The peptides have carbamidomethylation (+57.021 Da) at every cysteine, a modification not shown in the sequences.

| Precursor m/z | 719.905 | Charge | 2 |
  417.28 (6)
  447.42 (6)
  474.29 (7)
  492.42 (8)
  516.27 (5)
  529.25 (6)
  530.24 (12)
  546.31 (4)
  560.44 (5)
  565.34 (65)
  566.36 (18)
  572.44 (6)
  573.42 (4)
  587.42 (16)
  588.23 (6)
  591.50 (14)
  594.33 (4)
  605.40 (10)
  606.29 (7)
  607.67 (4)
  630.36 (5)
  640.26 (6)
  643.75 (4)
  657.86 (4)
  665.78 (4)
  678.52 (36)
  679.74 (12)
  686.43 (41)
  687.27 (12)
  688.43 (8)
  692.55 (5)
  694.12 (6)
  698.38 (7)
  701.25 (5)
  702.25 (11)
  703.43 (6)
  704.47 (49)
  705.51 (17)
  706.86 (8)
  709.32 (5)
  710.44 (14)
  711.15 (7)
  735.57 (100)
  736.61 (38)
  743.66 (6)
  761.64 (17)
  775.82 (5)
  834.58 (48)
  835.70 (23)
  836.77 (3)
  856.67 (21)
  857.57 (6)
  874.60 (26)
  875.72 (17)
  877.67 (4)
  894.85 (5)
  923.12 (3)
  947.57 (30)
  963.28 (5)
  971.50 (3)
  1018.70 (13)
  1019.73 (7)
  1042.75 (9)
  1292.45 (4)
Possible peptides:
  LGSYALVGLPASYK | good
  (+42.01)-EIVT(+79.97)LGVIVFVK | speculative
Formula: C68H107N15O19
Theoretical neutral mass: 1437.7868 Da
Bonds covered: 9 of 13
Observed mass: 1437.795 Da
Stretches of unproven order: L1-S3, S12-K14
Peak labels, taking the likeliest candidate:
474.29  b5-H2O
492.42  b5
565.34  y5
566.36  y5 iso1
587.42  b6-H2O
588.23  b6-H2O iso1
591.50  y11++
605.40  b6
678.52  y6
686.43  b7-H2O
687.27  b7-H2O iso1
704.47  b7
705.51  b7 iso1
711.15  prec-H2O++
735.57  y7
736.61  y7 iso1
761.64  b8
834.58  y8
835.70  y8 iso1
856.67  b9-H2O
857.57  b9-H2O iso1
874.60  b9
875.72  b9 iso1
947.57  y9
971.50  b10
1018.70  y10
1019.73  y10 iso1
1042.75  b11

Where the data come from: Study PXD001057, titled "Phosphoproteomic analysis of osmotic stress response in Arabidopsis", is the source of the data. The sample originates from Arabidopsis thaliana. Recorded for this sample: strain: Columbia-0; genotype: wild type; time: 10 d growth, 5 min treatment; medium: modified Murashige and Skoog liquid medium with 1% sucrose; extract: soluble fraction, phosphopeptides enriched by TiO2; fraction: SCX fraction 7. For these measurements the instrument was LTQ Orbitrap. Low-resolution MS/MS; allow 0.5 m/z on fragment masses.